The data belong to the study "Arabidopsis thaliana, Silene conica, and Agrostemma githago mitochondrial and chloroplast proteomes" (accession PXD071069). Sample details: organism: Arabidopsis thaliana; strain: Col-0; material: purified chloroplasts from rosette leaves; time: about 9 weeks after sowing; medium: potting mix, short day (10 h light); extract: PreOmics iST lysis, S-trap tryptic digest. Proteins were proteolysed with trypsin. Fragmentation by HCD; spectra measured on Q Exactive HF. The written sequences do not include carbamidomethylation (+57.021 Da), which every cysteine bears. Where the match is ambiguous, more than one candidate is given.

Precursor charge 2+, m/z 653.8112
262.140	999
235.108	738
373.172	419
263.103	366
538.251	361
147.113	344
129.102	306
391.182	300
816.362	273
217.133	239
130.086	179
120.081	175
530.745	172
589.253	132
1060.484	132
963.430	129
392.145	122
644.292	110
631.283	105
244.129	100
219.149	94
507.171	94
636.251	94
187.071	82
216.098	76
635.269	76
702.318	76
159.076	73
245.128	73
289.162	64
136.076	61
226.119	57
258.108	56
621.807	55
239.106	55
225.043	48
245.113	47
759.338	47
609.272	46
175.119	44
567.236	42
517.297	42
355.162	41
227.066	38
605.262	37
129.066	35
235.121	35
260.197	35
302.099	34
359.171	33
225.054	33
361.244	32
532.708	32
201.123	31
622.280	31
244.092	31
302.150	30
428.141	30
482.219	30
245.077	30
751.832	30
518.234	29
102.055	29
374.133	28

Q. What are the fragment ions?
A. 175.119: y1, 289.162: y3, 518.234: y6, 605.262: y7, 702.318: y8, 759.338: y9, 816.362: y10, 963.430: y11, 482.219: y11++, 1060.484: y12, 530.745: y12++, 219.149: a2, 120.081: imm(F)

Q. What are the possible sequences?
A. FVPFGGPSGGDGGR [99%]